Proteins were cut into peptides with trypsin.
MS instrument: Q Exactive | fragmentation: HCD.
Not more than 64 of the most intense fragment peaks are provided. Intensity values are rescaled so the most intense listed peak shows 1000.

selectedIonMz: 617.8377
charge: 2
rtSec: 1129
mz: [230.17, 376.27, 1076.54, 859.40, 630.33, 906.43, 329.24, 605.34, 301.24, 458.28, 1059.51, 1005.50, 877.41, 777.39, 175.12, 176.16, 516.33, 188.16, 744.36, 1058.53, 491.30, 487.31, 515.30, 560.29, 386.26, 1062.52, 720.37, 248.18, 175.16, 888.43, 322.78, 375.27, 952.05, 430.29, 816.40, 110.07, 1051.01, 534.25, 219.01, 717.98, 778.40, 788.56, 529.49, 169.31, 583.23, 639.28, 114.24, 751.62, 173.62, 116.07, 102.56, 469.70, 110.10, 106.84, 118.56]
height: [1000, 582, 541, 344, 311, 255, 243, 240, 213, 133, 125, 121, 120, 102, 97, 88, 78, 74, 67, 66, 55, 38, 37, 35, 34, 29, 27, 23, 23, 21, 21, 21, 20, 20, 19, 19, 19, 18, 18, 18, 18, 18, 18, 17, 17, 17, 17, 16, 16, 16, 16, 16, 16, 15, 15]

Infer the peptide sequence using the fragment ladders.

At charge 2+, a precursor m/z of 617.8377 gives a neutral mass of 1233.661 Da.

In the y series, reading runs from the C-terminus and begins at water plus a proton (19.018):
y1 376.27: +357.25 = K(+229.16)
y2 491.30: +115.03 = D
y3 605.34: +114.04 = N
y4 720.37: +115.03 = D
y5 777.39: +57.02 = G
y6 906.43: +129.04 = E
From the last y ion to the whole peptide (MH+): 328.24 = V with the terminal +229.16

b series (read from the N-terminus; start 1.007, a proton):
b1 329.24: +328.23 = V with the terminal +229.16
b2 458.28: +129.04 = E
b3 515.30: +57.02 = G
b4 630.33: +115.03 = D
b5 744.36: +114.03 = N
b6 859.40: +115.04 = D
Gap from the last b ion to MH+ - H2O: 357.26 = K(+229.16)

The matching sequence is (tmt)-VEGDNDK(tmt), which has a calculated mass of 1233.661 Da.

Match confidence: very strong
Peak assignments:
230.17 cleaved tag
376.27 y1
859.40 b6
630.33 b4
906.43 y6
329.24 b1
605.34 y3
301.24 a1
458.28 b2
777.39 y5
744.36 b5
491.30 y2
487.31 a3
515.30 b3
720.37 y4
888.43 y6-H2O
430.29 a2